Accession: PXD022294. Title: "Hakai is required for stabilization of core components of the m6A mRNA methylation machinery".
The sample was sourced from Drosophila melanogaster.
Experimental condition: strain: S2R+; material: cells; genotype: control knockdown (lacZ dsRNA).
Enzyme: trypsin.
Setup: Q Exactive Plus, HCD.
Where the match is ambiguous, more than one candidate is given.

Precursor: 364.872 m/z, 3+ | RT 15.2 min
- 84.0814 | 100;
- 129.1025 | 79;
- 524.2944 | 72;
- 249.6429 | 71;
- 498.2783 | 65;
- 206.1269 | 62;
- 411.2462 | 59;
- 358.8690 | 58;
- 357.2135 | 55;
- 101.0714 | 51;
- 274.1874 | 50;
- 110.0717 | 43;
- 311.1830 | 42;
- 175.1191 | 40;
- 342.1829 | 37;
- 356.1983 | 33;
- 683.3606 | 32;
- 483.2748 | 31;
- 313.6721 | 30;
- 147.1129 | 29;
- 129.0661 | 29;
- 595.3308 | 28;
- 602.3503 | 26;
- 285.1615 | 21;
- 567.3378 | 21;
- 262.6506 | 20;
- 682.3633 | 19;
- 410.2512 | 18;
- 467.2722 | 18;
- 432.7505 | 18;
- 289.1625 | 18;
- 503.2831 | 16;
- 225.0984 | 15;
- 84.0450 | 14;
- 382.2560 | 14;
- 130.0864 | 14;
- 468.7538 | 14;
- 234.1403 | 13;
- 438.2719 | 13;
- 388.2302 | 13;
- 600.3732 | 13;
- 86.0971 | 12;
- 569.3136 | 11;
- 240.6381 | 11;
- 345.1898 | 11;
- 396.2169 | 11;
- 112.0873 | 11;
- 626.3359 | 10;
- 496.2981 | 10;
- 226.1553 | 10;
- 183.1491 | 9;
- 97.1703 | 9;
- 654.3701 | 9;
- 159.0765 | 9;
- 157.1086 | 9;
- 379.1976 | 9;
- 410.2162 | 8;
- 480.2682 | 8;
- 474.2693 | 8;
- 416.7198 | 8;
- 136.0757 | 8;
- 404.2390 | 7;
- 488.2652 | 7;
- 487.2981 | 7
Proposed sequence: RPGVGGASHVR
Confidence in the match: high, 99%
Mods: none
Elemental formula: C45H77N19O13
Explained intensity: 65%
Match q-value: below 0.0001
Protein match: SD06626p (Chro, Q8T9D1)
Protein positions: 568-578
Protein's organism: Drosophila melanogaster
Neutral mass: 1091.594 Da
Residues the ladder does not order: P2-G3
Annotated peaks:
GA-CO internal: 101.07
Imm-H: 110.07
Imm-R-NH3: 112.09
GA internal: 129.07
y1-H2O: 157.11
AS internal: 159.08
y1: 175.12
y3(2+): 206.13
SH internal: 225.10
b5(2+): 234.14
y4-H2O(2+): 240.64
y4(2+): 249.64
b6(2+): 262.65
y2: 274.19
y5(2+): 285.16
b7-H2O(2+): 289.16
b3: 311.18
y6(2+): 313.67
y7(2+): 342.18
prec-H2O(3+): 358.87
a4: 382.26
b9(2+): 410.22
b4: 410.25
y3: 411.25
b5: 467.27
y10(2+): 468.75
y4-H2O: 480.27
a6: 496.30
y4: 498.28
b6: 524.29
a7: 567.34
y5: 569.31
b7: 595.33
y6: 626.34
a8: 654.37
b8: 682.36
y7: 683.36